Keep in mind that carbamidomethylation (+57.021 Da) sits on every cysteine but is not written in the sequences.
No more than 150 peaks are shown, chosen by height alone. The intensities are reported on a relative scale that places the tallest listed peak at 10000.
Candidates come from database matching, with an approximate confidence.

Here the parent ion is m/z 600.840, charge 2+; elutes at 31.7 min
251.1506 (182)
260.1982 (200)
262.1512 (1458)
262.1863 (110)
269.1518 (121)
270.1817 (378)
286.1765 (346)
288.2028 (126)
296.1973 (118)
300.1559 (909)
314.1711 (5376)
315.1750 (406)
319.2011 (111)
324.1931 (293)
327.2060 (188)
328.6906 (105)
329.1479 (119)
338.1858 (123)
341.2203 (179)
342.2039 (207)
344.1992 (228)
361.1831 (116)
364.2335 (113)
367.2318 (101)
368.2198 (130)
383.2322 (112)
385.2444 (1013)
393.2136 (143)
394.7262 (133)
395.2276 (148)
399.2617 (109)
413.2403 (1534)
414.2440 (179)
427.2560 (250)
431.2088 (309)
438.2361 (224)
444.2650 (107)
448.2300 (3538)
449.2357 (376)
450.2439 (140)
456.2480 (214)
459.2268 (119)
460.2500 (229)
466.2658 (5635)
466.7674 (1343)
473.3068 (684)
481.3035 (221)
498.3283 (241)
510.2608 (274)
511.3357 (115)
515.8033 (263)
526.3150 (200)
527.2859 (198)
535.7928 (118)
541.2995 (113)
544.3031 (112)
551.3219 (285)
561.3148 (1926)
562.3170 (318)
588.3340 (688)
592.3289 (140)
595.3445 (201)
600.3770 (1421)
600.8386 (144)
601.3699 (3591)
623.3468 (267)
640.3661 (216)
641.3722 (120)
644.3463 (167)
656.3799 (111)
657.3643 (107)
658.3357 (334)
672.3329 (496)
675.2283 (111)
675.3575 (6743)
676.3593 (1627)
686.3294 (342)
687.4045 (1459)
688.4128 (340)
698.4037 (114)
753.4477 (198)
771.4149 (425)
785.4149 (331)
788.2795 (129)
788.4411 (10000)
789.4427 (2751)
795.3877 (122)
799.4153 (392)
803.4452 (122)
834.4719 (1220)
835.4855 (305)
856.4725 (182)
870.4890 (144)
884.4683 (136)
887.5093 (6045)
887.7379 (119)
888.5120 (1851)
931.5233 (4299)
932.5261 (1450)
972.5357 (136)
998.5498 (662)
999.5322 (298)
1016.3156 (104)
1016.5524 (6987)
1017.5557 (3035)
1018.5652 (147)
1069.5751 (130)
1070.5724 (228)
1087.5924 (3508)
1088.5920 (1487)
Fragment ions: 262.1512 y2 +SR; 448.2300 y3 +W; 561.3148 y4 +I; 675.3575 y5 +N; 338.1858 y5(2+); 788.4411 y6 +L; 394.7262 y6(2+); 887.5093 y7 +V; 1016.5524 y8 +E; 1087.5924 y9 +A; 544.3031 y9(2+); 314.1711 b3 +LAE; 413.2403 b4 +V; 640.3661 b6 +LN; 753.4477 b7 +I; 431.2088 y3-NH3; 658.3357 y5-NH3; 771.4149 y6-NH3; 870.4890 y7-NH3; 998.5498 y8-H2O; 999.5322 y8-NH3; 1069.5751 y9-H2O; 1070.5724 y9-NH3; 395.2276 b4-H2O; 286.1765 a3; 385.2444 a4; 592.3289 p-NH3(2+); 600.8386 p(2+); 300.1559 int AEV; 324.1931 int EVL-H2O; 341.2203 int LNI; 342.2039 int EVL; 456.2480 int EVLN; 315.1750 b3 iso1; 414.2440 b4 iso1; 449.2357 y3 iso1; 562.3170 y4 iso1; 641.3722 b6 iso1; 676.3593 y5 iso1; 789.4427 y6 iso1; 888.5120 y7 iso1; 1017.5557 y8 iso1; 1018.5652 y8 iso2; 1088.5920 y9 iso1
Suggested sequence: LAEVLNIWSR (0.99)
Modified residues: none; Chemical formula: C55H89N15O15; Cleavages seen: 8 of 9; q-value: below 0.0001; Stretches of unproven order: S9-R10

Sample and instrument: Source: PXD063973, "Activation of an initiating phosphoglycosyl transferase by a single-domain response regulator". Sampled organism(s): Myxococcus xanthus DK 1622. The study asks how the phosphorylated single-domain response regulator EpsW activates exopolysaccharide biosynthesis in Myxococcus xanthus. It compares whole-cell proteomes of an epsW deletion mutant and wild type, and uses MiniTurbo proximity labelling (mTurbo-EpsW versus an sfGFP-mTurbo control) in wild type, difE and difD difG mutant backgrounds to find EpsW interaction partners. The protease used was trypsin. Instrument: Orbitrap Exploris 480 (fragmentation by HCD).